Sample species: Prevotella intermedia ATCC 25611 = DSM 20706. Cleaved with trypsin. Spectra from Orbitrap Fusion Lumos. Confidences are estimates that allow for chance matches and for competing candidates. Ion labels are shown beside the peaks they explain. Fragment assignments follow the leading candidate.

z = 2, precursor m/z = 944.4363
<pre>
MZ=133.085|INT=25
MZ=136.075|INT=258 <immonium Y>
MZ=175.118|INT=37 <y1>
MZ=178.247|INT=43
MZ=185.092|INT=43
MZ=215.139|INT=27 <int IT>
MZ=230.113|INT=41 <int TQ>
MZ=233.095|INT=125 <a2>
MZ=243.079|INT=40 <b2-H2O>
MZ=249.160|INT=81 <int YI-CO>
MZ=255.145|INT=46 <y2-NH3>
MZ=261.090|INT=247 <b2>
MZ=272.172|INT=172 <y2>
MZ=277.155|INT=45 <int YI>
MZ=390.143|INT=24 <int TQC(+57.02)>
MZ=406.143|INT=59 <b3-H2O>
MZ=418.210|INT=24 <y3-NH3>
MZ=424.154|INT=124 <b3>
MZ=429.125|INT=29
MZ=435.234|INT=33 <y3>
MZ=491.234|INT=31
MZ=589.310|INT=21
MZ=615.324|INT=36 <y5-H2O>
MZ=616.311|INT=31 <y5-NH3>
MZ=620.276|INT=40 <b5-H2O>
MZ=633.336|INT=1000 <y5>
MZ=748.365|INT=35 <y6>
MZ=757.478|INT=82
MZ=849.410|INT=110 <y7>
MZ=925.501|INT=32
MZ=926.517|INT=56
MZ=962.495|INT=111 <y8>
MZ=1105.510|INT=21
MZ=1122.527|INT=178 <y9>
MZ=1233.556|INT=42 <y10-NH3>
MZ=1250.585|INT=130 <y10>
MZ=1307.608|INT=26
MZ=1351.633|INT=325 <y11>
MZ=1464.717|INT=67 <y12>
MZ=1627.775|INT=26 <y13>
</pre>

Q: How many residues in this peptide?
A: Residue count: 15.

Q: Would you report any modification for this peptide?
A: Yes - carbamidomethylation on C7.

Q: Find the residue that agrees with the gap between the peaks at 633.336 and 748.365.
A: Measured gap 115.029 versus residue mass 115.027: a match to aspartate (D).

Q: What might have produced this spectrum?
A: EMYITQC(+57.02)LTDPTYPR (99%)

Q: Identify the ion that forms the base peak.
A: mz=633.336; ion=y5; description=the last 5 residues (PTYPR), charge 1+

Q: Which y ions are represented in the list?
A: y1, y2, y3, y5, y6, y7, y8, y9, y10, y11, y12 and y13.

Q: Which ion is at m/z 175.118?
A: m/z 175.118 is due to y1, that is, the last residue (R), charge 1+.